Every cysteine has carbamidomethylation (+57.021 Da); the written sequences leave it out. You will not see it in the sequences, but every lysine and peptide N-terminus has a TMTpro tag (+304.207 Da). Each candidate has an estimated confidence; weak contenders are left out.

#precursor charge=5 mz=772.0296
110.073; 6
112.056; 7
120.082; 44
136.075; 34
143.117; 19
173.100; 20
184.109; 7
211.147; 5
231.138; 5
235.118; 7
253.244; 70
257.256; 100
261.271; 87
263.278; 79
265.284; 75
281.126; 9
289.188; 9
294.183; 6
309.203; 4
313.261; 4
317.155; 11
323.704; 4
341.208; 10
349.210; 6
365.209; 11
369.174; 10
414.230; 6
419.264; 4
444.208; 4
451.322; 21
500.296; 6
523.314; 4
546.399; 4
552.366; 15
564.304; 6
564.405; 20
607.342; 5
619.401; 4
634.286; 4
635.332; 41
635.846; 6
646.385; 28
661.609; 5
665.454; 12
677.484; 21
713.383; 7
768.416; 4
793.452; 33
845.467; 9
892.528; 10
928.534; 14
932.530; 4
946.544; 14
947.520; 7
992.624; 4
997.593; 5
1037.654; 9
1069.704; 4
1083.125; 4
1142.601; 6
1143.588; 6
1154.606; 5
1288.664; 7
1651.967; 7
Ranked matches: {"SGDAPLTVNELGTAYVSATTGAVATALGLNALTK": 0.60}
Precursor neutral mass: 3855.112 Da
Annotated peaks:
imm. Y	136.075
y1	451.322
y2	552.366
b3	564.304
b4	635.332
y3	665.454
precursor-18(5+)	768.416
b6	845.467
b9-17	1142.601
b10	1288.664

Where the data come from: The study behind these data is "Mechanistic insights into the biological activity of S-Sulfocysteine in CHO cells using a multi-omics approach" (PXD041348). In terms of species, the sample is from Cricetulus griseus. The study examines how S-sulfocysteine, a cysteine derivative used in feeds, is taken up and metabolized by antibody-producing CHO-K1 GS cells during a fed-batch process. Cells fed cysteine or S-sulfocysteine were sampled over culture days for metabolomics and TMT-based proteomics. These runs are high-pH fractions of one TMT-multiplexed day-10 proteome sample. Cell pellets lysed in RIPA, reduced/alkylated, on-bead trypsin digestion (KingFisher), TMTpro 16plex labeling, mixed, high-pH reversed-phase fractionation; nanoLC on Aurora C18 column with timsTOF Pro in DDA-PASEF positive mode. Digested with trypsin. Acquisition was done on timsTOF Pro.